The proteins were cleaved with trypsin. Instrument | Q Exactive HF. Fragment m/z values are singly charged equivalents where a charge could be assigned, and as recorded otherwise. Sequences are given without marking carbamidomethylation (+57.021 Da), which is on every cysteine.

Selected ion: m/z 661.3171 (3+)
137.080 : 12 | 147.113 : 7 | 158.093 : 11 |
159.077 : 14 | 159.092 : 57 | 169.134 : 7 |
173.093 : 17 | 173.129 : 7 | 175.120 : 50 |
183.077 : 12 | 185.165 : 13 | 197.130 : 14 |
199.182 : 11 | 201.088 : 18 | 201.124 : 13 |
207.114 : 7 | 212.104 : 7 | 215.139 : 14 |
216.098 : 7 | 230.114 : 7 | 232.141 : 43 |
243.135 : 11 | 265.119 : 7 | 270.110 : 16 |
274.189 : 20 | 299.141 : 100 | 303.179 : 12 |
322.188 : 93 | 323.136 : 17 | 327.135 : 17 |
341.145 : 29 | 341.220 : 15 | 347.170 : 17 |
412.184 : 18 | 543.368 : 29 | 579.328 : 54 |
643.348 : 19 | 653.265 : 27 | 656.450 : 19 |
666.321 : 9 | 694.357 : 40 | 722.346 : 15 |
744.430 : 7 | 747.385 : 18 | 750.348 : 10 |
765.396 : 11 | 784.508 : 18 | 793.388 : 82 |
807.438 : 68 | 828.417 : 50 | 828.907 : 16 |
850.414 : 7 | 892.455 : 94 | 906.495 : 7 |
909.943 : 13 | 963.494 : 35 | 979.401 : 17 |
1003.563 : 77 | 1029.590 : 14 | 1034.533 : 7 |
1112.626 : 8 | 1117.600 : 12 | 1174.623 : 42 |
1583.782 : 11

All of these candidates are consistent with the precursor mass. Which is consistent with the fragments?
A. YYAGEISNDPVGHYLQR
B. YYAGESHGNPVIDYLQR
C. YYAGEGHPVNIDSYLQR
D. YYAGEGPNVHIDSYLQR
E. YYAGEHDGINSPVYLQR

The answer is B. The counts of b and y ions that match are 6 for A, 13 for B, 6 for C, 6 for D and 6 for E.

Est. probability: 99%
Assigned peaks: y1-NH3 158.09; y1 175.12; a2 299.14; y2 303.18; b2 327.14; y4 579.33; b6-H2O 653.27; y5 694.36; y6 807.44; y15++ 828.42; y7 906.50; y16++ 909.94; b9 979.40; y8 1003.56; y9 1117.60; y10 1174.62